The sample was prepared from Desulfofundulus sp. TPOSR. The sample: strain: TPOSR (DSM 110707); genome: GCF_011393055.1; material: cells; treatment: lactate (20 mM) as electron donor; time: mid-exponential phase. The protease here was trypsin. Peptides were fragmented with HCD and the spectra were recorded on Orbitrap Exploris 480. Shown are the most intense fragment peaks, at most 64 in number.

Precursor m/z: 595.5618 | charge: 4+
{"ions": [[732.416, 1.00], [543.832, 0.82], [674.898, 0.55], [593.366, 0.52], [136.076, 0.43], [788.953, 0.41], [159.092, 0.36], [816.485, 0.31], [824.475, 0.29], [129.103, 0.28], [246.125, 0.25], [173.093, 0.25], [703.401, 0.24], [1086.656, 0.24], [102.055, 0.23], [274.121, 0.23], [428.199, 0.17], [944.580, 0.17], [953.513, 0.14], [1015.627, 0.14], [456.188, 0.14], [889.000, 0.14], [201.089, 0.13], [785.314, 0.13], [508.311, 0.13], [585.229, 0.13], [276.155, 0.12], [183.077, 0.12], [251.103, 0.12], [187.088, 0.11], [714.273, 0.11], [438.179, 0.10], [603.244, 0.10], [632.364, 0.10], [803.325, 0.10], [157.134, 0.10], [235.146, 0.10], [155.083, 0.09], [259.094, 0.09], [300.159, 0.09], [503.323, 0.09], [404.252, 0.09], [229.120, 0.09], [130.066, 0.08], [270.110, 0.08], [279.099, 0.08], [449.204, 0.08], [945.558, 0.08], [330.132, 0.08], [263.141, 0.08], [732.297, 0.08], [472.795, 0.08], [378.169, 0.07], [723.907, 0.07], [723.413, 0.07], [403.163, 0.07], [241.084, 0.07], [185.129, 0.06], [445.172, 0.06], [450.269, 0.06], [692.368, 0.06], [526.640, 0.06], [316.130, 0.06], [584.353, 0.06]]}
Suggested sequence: EASWEEALDYVAAKLAEVKEK - very high, 99%
PTMs: none | Molecular formula: C107H167N25O36 | Bond coverage: 17 of 20 | Protein match: Thiosulfate reductase / polysulfide reductase chain A (SAMN02745219_00144, A0A1M6AHT1) | Order not shown by the fragments: E1-A2, S3-W4, E20-K21
Peak labels: y2 276.155, y3 404.252, y4 503.323, y5 632.364, y6 703.401, y7 816.485, y8 944.580, y8(2+) 472.795, y9 1015.627, y9(2+) 508.311, y10 1086.656, y10(2+) 543.832, y11(2+) 593.366, y12(2+) 674.898, y12(3+) 450.269, y13(2+) 732.416, y14(2+) 788.953, y15(2+) 824.475, y16(2+) 889.000, y17(2+) 953.513, b2 201.089, b5 603.244, b7 803.325, y1-H2O 129.103, y2-NH3(2+) 130.066, y13-H2O(2+) 723.413, y13-NH3(2+) 723.907, b2-H2O 183.077, b3-H2O 270.110, b4-H2O 456.188, b5-H2O 585.229, b6-H2O 714.273, b7-H2O 785.314, a1 102.055, a2 173.093, internal AL-CO 157.134, internal AL 185.129, internal LD 229.120, internal YV-CO 235.146, internal EE-H2O 241.084, internal SW-CO 246.125, internal DY-CO 251.103, internal EE 259.094, internal YV 263.141, internal SW 274.121, internal DY 279.099, internal ALD 300.159, internal WE 316.130, internal EEA 330.132, internal DYV 378.169, internal SWE 403.163, internal WEE 445.172, internal DYVA 449.204, Y immonium 136.076, W immonium 159.092